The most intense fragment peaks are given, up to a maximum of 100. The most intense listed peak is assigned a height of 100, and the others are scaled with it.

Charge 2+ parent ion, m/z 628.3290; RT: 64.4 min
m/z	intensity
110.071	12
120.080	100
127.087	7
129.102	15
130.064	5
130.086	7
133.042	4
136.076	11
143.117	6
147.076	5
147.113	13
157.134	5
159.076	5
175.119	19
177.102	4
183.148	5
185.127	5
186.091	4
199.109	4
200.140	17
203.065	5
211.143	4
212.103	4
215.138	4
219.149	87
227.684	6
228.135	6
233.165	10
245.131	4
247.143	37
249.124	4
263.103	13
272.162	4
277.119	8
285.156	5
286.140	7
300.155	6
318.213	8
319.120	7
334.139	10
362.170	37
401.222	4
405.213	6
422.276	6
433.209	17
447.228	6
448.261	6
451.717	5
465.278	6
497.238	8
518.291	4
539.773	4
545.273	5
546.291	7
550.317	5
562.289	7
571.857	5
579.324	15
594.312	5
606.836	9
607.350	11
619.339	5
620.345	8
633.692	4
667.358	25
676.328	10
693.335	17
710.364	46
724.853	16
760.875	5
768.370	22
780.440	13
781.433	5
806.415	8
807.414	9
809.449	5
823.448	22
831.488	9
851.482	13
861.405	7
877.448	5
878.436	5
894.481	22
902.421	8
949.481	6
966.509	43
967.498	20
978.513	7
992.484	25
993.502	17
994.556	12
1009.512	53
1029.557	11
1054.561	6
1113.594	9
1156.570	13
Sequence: VFDAIMNFK[Carbamyl]K
Conf.: probable
Mods: carbamylation on K9; Molecular formula: C58H90N14O15S; Calculated mass: 1254.6431 Da; Precursor error: +0.3 ppm; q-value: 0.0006; Precursor neutral mass: 1254.643 Da
Ion assignments:
* 120.080 = Imm-F
* 129.102 = y1-H2O
* 130.086 = y1-NH3
* 147.113 = y1
* 157.134 = internal AI-CO
* 185.127 = internal AI
* 219.149 = a2
* 245.131 = internal IM
* 247.143 = b2
* 263.103 = internal FD
* 300.155 = internal DAI
* 318.213 = y2
* 334.139 = internal FDA
* 362.170 = b3
* 405.213 = a4
* 433.209 = b4
* 465.278 = y3
* 546.291 = b5
* 579.324 = y4
* 693.335 = y5-NH3
* 710.364 = y5
* 806.415 = y6-NH3
* 823.448 = y6
* 894.481 = y7
* 992.484 = y8-NH3
* 1009.512 = y8
* 1156.570 = y9

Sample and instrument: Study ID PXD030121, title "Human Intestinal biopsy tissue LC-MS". Taxonomy: Homo sapiens. Recorded for this sample: material: colon biopsy tissue; clinical group: severe ulcerative colitis; treatment: none (no infliximab history). The protease used was trypsin. The peptide ions were fragmented by HCD; the mass spectrometer was Orbitrap Exploris 480.